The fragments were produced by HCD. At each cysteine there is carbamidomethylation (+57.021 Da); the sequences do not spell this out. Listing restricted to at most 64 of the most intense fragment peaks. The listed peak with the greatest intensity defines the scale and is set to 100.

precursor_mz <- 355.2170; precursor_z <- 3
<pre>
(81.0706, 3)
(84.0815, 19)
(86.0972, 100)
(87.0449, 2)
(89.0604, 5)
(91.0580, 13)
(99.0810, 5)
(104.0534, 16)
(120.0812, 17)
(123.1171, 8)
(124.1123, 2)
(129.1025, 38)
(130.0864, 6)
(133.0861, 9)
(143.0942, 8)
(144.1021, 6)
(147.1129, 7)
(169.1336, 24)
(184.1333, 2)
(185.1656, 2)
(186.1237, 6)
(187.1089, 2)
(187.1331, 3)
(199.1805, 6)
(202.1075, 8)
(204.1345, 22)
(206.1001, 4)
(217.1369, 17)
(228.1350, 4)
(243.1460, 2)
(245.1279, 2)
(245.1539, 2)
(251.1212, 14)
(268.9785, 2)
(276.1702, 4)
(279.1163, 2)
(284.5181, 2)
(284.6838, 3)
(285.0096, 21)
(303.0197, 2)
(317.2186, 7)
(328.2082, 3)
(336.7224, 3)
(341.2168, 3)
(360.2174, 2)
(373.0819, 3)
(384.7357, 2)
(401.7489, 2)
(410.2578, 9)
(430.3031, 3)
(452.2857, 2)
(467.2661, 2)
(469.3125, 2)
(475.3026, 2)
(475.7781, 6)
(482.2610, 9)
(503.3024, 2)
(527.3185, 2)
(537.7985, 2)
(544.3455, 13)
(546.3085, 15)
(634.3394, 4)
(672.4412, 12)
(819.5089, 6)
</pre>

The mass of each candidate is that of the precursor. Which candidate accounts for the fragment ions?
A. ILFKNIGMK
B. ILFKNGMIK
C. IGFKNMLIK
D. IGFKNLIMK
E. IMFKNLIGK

Choose E, IMFKNLIGK.

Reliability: 99%
Explained peaks:
| m/z | ion |
|---|---|
| 147.1129 | y1 |
| 204.1345 | y2 |
| 317.2186 | y3 |
| 430.3031 | y4 |
| 544.3455 | y5 |
| 672.4412 | y6 |
| 336.7224 | y6(2+) |
| 819.5089 | y7 |
| 410.2578 | y7(2+) |
| 475.7781 | y8(2+) |
| 634.3394 | b5 |
| 129.1025 | y1-H2O |
| 130.0864 | y1-NH3 |
| 186.1237 | y2-H2O |
| 187.1089 | y2-NH3 |
| 527.3185 | y5-NH3 |
| 328.2082 | y6-NH3(2+) |
| 401.7489 | y7-NH3(2+) |
| 467.2661 | y8-NH3(2+) |
| 217.1369 | a2 |
| 228.1350 | internal NL |
| 243.1460 | internal KN |
| 251.1212 | internal MF-CO |
| 276.1702 | internal FK |
| 279.1163 | internal MF |
| 341.2168 | internal NLI |
| 469.3125 | internal KNLI |
| 84.0815 | Imm-K-NH3 |
| 86.0972 | Imm-L/I |
| 104.0534 | Imm-M |
| 120.0812 | Imm-F |